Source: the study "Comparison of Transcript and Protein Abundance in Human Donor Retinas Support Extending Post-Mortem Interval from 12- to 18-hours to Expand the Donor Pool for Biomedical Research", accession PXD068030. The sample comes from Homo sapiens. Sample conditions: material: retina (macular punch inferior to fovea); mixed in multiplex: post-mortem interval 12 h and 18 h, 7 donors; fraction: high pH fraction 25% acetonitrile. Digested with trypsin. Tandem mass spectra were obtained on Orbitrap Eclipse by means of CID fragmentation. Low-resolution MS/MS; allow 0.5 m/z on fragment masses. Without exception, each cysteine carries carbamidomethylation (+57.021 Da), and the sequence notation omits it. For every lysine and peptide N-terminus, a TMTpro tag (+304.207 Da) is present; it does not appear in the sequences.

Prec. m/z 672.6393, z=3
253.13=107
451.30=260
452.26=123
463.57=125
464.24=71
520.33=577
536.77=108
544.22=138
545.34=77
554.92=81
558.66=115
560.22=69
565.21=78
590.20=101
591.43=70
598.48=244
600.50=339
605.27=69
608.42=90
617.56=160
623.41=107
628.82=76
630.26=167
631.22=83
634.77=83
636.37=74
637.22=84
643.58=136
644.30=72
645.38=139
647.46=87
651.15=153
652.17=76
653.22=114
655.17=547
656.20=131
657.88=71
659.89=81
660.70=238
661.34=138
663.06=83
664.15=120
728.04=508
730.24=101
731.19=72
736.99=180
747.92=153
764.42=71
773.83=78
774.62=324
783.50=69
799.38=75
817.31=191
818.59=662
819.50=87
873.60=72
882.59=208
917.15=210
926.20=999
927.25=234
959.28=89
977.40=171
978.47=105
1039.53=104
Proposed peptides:
- FSEEELCSWYQSF	90%
PTMs: only the fixed ones; Formula: C86[13C]7H127N17[15N]2O29S; Monoisotopic mass: 2014.8943 Da; Precursor mass error: +0.9 ppm; Backbone bonds with an ion: 7 of 12; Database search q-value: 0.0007; Observed mass: 2014.896 Da; Stretches of unproven order: F1-L6
Marked peaks: 253.13 y_2, 520.33 b_6 2+, 544.22 y_4, 600.50 b_7 2+, 634.77 b_8-H2O 2+, 728.04 b_9-H2O 2+, 730.24 y_5, 736.99 b_9 2+, 773.83 y_12-H2O 2+, 799.38 y_6-H2O, 817.31 y_6, 818.59 b_10 2+, 873.60 b_11-H2O 2+, 882.59 b_11 2+, 926.20 b_12 2+, 977.40 y_7, 978.47 y_7 M+1, 1039.53 b_6